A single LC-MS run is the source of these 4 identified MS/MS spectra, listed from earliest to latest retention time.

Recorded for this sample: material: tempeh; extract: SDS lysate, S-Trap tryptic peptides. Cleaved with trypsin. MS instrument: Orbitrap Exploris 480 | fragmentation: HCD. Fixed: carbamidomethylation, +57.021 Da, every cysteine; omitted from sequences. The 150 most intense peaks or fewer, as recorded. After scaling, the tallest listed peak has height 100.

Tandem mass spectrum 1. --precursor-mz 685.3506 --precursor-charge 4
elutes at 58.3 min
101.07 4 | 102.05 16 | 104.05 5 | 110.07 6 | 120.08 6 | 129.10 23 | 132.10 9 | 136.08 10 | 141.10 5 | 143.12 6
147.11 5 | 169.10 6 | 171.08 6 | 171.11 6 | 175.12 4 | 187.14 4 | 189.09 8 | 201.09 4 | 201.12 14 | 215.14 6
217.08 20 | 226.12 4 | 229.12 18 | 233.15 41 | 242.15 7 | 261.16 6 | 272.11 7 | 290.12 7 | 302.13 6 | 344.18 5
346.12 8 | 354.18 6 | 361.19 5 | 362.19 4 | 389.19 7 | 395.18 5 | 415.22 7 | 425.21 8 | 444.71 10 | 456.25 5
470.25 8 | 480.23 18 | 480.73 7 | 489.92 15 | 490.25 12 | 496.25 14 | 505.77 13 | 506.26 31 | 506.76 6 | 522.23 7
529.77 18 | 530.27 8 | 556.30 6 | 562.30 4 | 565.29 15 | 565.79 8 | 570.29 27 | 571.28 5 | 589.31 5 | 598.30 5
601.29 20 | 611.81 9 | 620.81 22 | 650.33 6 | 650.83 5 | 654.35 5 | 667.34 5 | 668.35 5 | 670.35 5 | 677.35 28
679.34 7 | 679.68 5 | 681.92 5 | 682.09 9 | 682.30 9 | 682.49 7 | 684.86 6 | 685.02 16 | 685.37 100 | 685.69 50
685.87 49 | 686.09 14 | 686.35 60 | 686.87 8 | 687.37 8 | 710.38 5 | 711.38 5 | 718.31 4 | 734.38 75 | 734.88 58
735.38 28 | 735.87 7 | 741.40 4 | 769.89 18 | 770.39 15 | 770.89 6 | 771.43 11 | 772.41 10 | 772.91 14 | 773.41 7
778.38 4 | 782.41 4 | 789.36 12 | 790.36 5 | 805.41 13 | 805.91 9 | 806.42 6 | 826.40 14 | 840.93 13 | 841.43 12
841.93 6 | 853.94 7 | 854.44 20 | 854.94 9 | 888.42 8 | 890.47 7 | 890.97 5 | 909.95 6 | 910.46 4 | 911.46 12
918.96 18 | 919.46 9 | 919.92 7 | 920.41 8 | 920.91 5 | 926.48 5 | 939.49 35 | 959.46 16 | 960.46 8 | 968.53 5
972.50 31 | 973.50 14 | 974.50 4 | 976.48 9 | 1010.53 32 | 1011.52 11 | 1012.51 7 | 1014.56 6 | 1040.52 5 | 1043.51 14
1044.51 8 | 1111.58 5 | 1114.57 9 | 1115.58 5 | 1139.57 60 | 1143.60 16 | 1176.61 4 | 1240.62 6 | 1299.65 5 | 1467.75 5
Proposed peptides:
#1 MSAVSGGGAAVAVAAAPAGGAAAPAAEAKEEK 90%
Neutral mass: 2737.373 Da
Residues whose order the peaks leave open: M1-A3, S5-A9, P17-A18, G19-A21, P24-E31
Peaks accounted for: 102.05 immonium E, 104.05 immonium M, 129.10 y1-H2O, 147.11 y1, 226.12 internal-PAG, 242.15 internal-AAV, 272.11 b3-H2O, 290.12 b3, 354.18 internal-PAGGA, 361.19 a4, 389.19 b4, 425.21 internal-PAGGAA, 489.92 y16 3+, 490.25 y16 3+ isotope, 650.33 y14 2+, 650.83 y14 2+ isotope, 718.31 b9, 734.38 y16 2+, 734.88 y16 2+ isotope, 735.38 y16 2+ 2nd isotope, 735.87 y16 2+ 3rd isotope, 769.89 y17 2+, 770.39 y17 2+ isotope, 770.89 y17 2+ 2nd isotope, 789.36 b10, 790.36 b10 isotope, 805.41 y18 2+, 805.91 y18 2+ isotope, 806.42 y18 2+ 2nd isotope, 840.93 y19 2+, 841.43 y19 2+ isotope, 841.93 y19 2+ 2nd isotope, 888.42 b11, 890.47 y20 2+, 890.97 y20 2+ isotope, 959.46 b12, 960.46 b12 isotope, 972.50 y9, 973.50 y9 isotope, 974.50 y9 2nd isotope, 1040.52 b13-H2O, 1114.57 y11, 1115.58 y11 isotope, 1299.65 y14, 1467.75 y16

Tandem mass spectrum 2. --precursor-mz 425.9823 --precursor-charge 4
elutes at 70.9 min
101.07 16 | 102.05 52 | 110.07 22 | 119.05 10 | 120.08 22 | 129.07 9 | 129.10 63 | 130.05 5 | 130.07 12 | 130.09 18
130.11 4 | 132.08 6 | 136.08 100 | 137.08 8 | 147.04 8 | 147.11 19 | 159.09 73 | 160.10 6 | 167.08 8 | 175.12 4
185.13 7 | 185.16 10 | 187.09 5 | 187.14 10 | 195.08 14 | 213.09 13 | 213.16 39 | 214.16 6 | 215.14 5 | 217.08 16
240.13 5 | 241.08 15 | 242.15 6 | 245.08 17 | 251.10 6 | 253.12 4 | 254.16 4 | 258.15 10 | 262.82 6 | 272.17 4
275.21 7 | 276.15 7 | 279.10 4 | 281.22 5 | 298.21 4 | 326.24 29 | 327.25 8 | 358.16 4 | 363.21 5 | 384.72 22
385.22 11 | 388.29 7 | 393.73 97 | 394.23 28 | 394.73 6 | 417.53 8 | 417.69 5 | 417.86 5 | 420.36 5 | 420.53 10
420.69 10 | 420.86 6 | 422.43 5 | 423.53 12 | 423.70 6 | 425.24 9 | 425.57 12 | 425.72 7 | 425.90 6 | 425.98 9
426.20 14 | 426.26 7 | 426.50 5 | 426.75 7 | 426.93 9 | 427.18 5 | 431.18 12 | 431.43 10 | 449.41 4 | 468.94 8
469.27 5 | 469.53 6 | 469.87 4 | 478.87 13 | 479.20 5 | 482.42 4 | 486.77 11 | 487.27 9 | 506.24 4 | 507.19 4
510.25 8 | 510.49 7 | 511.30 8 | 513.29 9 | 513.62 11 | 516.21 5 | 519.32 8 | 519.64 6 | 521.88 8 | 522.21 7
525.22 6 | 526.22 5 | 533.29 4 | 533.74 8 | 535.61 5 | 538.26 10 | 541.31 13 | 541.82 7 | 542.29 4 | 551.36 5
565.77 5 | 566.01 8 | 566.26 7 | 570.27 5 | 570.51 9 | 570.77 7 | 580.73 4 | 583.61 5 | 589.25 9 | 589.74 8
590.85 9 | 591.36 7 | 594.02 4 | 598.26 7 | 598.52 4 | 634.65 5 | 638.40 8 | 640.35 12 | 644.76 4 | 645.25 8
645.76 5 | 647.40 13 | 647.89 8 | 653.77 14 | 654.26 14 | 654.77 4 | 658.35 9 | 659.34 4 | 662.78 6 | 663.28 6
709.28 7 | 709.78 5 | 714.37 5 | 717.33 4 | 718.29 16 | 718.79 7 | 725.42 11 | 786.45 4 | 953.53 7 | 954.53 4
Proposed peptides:
#1 YDEIVKEVSSYLKK 99%
Neutral mass: 1699.900 Da
Residues whose order the peaks leave open: E7-V8
Peaks accounted for: 102.05 immonium E, 129.10 y1-H2O, 130.09 y1-NH3, 136.08 immonium Y, 137.08 immonium Y isotope, 147.11 y1, 251.10 a2, 275.21 y2, 279.10 b2, 363.21 y6 2+, 385.22 y13 4+, 388.29 y3, 425.98 p 4+, 513.29 y13 3+, 513.62 y13 3+ isotope, 541.31 y9 2+, 541.82 y9 2+ isotope, 551.36 y4, 590.85 y10 2+, 638.40 y5, 647.40 y11 2+, 647.89 y11 2+ isotope, 725.42 y6, 953.53 y8, 954.53 y8 isotope

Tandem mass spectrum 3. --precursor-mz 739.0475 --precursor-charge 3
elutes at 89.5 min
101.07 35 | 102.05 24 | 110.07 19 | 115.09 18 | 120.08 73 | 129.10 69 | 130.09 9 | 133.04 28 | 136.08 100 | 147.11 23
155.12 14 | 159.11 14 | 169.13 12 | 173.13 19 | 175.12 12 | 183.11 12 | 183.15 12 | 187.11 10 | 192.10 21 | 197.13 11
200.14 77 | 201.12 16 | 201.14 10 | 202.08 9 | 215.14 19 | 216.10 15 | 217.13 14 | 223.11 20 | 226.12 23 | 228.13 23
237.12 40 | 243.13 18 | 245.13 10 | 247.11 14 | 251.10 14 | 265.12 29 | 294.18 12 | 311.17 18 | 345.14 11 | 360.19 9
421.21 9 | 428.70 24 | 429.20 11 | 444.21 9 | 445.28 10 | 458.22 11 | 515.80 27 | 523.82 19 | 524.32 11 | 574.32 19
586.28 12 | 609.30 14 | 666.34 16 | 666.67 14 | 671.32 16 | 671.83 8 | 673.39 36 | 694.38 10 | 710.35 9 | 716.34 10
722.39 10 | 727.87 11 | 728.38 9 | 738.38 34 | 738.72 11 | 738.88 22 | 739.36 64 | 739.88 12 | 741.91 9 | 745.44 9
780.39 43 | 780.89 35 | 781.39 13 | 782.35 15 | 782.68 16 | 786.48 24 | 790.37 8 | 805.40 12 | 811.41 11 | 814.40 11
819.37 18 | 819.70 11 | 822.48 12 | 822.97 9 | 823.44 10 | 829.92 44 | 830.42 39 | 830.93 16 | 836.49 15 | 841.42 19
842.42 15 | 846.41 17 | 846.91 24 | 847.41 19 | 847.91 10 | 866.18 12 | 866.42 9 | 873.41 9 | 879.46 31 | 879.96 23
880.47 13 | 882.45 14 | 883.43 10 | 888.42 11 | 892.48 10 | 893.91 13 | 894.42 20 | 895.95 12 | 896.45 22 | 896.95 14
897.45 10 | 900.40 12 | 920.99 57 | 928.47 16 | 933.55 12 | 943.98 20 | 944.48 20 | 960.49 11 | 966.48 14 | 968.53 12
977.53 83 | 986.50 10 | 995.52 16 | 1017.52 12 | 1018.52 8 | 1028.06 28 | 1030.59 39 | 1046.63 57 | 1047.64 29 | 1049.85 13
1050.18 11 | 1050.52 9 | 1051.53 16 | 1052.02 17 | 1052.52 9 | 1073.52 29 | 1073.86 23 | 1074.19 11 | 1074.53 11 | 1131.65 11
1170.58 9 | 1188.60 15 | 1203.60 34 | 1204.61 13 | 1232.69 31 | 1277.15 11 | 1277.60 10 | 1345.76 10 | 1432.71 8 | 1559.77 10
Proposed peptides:
#1 ISQEVVGDALGEEFKGYVFK 99%
Neutral mass: 2214.121 Da
Residues whose order the peaks leave open: G7-L10, G11-Y17
Peaks accounted for: 101.07 immonium Q, 102.05 immonium E, 120.08 immonium F, 129.10 y1-H2O, 130.09 y1-NH3, 136.08 immonium Y, 147.11 y1, 173.13 a2, 183.11 b2-H2O, 197.13 y3 2+, 201.12 b2, 294.18 y2, 311.17 b3-H2O, 345.14 internal-SQE, 444.21 internal-SQEV, 458.22 b4, 780.39 y14 2+, 780.89 y14 2+ isotope, 781.39 y14 2+ 2nd isotope, 829.92 y15 2+, 830.42 y15 2+ isotope, 830.93 y15 2+ 2nd isotope, 879.46 y16 2+, 879.96 y16 2+ isotope, 880.47 y16 2+ 2nd isotope, 943.98 y17 2+, 944.48 y17 2+ isotope, 1051.53 y19 2+, 1203.60 y10, 1204.61 y10 isotope, 1559.77 y14

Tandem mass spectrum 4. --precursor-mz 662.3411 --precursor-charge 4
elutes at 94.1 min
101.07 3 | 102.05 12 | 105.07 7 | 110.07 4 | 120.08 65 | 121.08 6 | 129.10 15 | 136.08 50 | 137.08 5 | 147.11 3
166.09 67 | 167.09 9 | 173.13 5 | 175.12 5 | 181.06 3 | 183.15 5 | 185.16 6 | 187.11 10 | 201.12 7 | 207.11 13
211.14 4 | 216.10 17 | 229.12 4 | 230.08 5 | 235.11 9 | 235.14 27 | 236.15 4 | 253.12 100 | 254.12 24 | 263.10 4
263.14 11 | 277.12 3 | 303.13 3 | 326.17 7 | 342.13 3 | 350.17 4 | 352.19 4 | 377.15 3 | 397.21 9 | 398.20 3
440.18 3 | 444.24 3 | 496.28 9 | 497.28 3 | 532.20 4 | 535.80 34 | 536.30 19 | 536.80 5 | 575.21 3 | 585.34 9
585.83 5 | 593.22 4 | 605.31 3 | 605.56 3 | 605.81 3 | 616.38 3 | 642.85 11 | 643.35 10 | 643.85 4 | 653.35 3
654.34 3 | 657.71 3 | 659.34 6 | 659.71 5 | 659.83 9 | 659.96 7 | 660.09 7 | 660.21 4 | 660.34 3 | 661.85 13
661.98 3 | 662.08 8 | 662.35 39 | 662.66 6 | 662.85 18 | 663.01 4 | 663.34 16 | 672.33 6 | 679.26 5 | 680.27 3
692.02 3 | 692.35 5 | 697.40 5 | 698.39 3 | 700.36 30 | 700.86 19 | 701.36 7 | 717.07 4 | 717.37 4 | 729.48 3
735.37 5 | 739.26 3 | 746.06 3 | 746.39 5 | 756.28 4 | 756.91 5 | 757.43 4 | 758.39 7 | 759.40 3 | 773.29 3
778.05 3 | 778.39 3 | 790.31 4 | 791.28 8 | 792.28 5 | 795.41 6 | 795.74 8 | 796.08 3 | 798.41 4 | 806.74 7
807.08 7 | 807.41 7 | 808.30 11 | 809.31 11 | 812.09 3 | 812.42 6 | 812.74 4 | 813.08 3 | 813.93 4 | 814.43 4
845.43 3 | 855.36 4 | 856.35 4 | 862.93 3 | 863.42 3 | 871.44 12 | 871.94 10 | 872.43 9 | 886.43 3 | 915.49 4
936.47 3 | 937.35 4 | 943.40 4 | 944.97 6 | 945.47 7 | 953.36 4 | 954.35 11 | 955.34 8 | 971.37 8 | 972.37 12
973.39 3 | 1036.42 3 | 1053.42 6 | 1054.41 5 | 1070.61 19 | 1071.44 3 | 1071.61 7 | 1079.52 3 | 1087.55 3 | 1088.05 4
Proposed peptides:
#1 VYPLDAVFDNLDDVPEDIKANKR 99%
Neutral mass: 2645.335 Da
Residues whose order the peaks leave open: V1-Y2, P3-L4, D5-A6, P15-D17, K19-K22
Peaks accounted for: 102.05 immonium E, 120.08 immonium F, 121.08 immonium F isotope, 136.08 immonium Y, 137.08 immonium Y isotope, 175.12 y1, 235.14 a2, 236.15 a2 isotope, 263.14 b2, 326.17 internal-PLD, 342.13 internal-PED, 377.15 internal-FDN, 397.21 internal-PLDA, 496.28 internal-PLDAV, 497.28 internal-PLDAV isotope, 535.80 y9 2+, 536.30 y9 2+ isotope, 536.80 y9 2+ 2nd isotope, 585.34 y10 2+, 585.83 y10 2+ isotope, 616.38 y5, 642.85 y11 2+, 643.35 internal-PLDAVF, 654.34 internal-PEDIKA, 659.34 b6, 700.36 y12 2+, 700.86 y12 2+ isotope, 701.36 y12 2+ 2nd isotope, 729.48 y6, 756.91 y13 2+, 795.41 y21 3+, 813.93 y14 2+, 814.43 y14 2+ isotope, 862.93 y15-NH3 2+, 871.44 y15 2+, 871.94 y15 2+ isotope, 872.43 y15 2+ 2nd isotope, 936.47 y16-NH3 2+, 944.97 y16 2+, 945.47 y16 2+ isotope, 1070.61 y9, 1071.61 y9 isotope, 1087.55 y19 2+, 1088.05 y19 2+ isotope